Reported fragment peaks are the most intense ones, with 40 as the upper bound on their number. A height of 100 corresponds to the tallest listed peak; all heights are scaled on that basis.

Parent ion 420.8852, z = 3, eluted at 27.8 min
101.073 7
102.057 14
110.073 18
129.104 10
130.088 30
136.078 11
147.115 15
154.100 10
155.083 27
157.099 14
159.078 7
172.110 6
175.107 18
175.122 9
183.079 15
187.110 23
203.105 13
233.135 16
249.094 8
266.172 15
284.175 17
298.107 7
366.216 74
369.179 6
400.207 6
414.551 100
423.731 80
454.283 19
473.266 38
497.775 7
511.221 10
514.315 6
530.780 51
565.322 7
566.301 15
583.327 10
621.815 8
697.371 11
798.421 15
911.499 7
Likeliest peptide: TTM[+15.9949]LTNEGIHK, probability 99%
Calculated mass: 1259.6180 Da
Matched intensity: 26%
Precursor neutral mass: 1259.634 Da
Order not shown by the fragments: G8-I9
Peak identities: 147.115 y(1) +K | 284.175 y(2) +H | 454.283 y(4) +GI | 583.327 y(5) +E | 697.371 y(6) +N | 798.421 y(7) +T | 911.499 y(8) +L | 203.105 b(2) +TT | 129.104 y(1)-H2O | 130.088 y(1)-NH3 | 565.322 y(5)-H2O | 566.301 y(5)-NH3 | 102.057 imm(E) | 110.073 imm(H)

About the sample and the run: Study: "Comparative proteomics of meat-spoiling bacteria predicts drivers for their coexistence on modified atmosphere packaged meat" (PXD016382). Conditions of this sample: material: bacterial cells; medium: meat simulation medium; time: exponential growth phase. Protein digestion was performed with trypsin. Instrument: Q Exactive HF-X; fragmentation: HCD.